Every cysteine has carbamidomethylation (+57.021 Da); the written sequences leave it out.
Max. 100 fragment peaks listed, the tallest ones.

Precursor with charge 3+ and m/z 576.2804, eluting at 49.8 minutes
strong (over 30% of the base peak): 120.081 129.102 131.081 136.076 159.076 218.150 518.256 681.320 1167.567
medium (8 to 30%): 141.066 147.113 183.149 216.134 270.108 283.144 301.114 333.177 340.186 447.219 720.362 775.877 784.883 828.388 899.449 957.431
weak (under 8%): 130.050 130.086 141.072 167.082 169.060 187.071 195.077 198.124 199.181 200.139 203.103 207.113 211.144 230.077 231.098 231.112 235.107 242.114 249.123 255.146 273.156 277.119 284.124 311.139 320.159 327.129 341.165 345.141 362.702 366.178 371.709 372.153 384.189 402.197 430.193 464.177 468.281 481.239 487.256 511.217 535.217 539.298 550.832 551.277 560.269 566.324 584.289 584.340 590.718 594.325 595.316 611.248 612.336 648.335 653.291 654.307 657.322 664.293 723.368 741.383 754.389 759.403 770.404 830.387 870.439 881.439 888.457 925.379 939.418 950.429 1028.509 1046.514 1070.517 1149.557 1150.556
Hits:
1. GTEGSKPIEFYANDAK (99%)
Modifications: none
Theoretical neutral mass: 1725.8210 Da
Mass error: -0.9 ppm
Cleavages seen: 14 of 15
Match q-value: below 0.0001
Protein: Conserved oligomeric Golgi complex subunit 6 (LOC113493469, A0A7E5VG51)
Location: 258-273
Organism: Trichoplusia ni
Order not shown by the fragments: G1-T2
Matched peaks:
m/z 147.113: y1 +K
m/z 218.150: y2 +A
m/z 333.177: y3 +D
m/z 447.219: y4 +N
m/z 518.256: y5 +A
m/z 681.320: y6 +Y
m/z 341.165: y6 2+
m/z 828.388: y7 +F
m/z 957.431: y8 +E
m/z 1070.517: y9 +I
m/z 1167.567: y10 +P
m/z 584.289: y10 2+
m/z 648.335: y11 2+ +K
m/z 720.362: y13 2+ +GS
m/z 784.883: y14 2+ +E
m/z 159.076: b2 +GT
m/z 345.141: b4 +EG
m/z 560.269: b6 +SK
m/z 657.322: b7 +P
m/z 770.404: b8 +I
m/z 899.449: b9 +E
m/z 1046.514: b10 +F
m/z 129.102: y1-H2O
m/z 130.086: y1-NH3
m/z 200.139: y2-H2O
m/z 430.193: y4-NH3
m/z 664.293: y6-NH3
m/z 939.418: y8-H2O
m/z 1149.557: y10-H2O
m/z 775.877: y14-H2O 2+
m/z 141.066: b2-H2O
m/z 270.108: b3-H2O
m/z 327.129: b4-H2O
m/z 320.159: b7-H2O 2+
m/z 881.439: b9-H2O
m/z 1028.509: b10-H2O
m/z 131.081: a2
m/z 169.060: internal-EG-H2O
m/z 183.149: internal-PI-CO
m/z 187.071: internal-EG
m/z 198.124: internal-SK-H2O
m/z 203.103: internal-TE-CO
m/z 207.113: internal-YA-CO
m/z 211.144: internal-PI
m/z 216.134: internal-SK
m/z 230.077: internal-ND
m/z 231.098: internal-TE
m/z 235.107: internal-YA
m/z 249.123: internal-EF-CO
m/z 255.146: internal-GSK-H2O
m/z 273.156: internal-GSK
m/z 277.119: internal-EF
m/z 283.144: internal-FY-CO
m/z 301.114: internal-AND
m/z 311.139: internal-FY
m/z 340.186: internal-PIE
m/z 372.153: internal-ANDA
m/z 402.197: internal-EGSK
m/z 464.177: internal-YAND
m/z 468.281: internal-KPIE
m/z 487.256: internal-PIEF
m/z 511.217: internal-EFYA
m/z 120.081: F immonium
m/z 136.076: Y immonium

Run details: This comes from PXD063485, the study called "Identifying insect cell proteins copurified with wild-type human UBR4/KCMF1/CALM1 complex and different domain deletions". The origin of the sample is Trichoplusia ni. Experimental condition: strain: High Five cells; material: purified recombinant human UBR4/KCMF1/CALM1 complex with copurified insect proteins; extract: HisTrap affinity and size-exclusion purification. Protease used: trypsin. Spectra were acquired by HCD fragmentation; the instrument was Orbitrap Exploris 480.